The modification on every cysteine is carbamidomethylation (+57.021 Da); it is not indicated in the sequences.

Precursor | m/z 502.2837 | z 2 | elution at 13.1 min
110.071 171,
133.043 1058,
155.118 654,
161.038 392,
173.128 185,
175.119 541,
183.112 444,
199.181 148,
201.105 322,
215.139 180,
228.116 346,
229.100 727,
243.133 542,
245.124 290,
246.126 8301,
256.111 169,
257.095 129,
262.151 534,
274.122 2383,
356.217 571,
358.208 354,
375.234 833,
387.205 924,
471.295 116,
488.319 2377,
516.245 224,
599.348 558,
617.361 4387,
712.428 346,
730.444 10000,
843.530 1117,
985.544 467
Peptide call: CILELLSR
ID confidence: 0.70
Could also be: CIELLLSR, 0.05
Precursor neutral mass: 1002.553 Da
Identified fragments (best match): a1 at 133.043, y1 at 175.119, LE-28 internal at 215.139, LE internal at 243.133, y2-17 at 245.124, a2 at 246.126, b2-18 at 256.111, y2 at 262.151, b2 at 274.122, ILE internal at 356.217, y3-17 at 358.208, y3 at 375.234, b3 at 387.205, y4-17 at 471.295, y4 at 488.319, b4 at 516.245, y5-18 at 599.348, y5 at 617.361, y6-18 at 712.428, y6 at 730.444, y7 at 843.530

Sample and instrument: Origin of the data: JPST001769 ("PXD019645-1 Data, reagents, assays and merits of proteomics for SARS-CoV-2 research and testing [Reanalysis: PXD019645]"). Protease used: trypsin. The instrument was Orbitrap Fusion Lumos.